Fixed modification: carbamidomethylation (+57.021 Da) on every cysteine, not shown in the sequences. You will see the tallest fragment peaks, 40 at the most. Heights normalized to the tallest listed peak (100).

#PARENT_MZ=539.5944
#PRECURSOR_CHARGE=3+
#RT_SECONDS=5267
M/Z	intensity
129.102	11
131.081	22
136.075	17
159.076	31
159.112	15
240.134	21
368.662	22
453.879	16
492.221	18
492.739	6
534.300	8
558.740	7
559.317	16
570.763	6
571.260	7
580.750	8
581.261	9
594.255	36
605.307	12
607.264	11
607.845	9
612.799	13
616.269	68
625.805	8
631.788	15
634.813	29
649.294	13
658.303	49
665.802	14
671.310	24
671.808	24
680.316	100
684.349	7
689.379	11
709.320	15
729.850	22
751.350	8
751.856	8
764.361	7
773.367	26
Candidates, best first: {"ASVPTIEYLLGCGAK + a calcium ion in place of two protons (+37.947 Da) (site open)": "strong"}
Taxon: Marchantia polymorpha
Measured neutral mass: 1615.761 Da
Marked peaks: [(129.102, "y1-H2O"), (131.081, "a2"), (136.075, "Imm-Y"), (159.076, "b2"), (240.134, "b3-H2O"), (453.879, "y12³⁺"), (492.221, "y5"), (581.261, "y10²⁺"), (605.307, "y6"), (631.788, "y11²⁺"), (671.310, "y12-H2O²⁺"), (671.808, "y12-NH3²⁺"), (680.316, "y12²⁺"), (729.850, "y13²⁺"), (764.361, "y14-H2O²⁺"), (773.367, "y14²⁺")]

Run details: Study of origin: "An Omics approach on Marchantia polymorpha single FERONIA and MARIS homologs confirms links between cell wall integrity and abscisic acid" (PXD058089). Species of origin: Marchantia polymorpha. Conditions of this sample: run type: fraction series; material: thallus with rhizoids; pooled conditions: Tak-1, Tak-2, Mpfer-1, Mpmri-1; extract: strong cation exchange fractionation; fraction: SCX fraction 7. The protein sample was treated with trypsin for digestion. Acquired on Q Exactive Plus with HCD.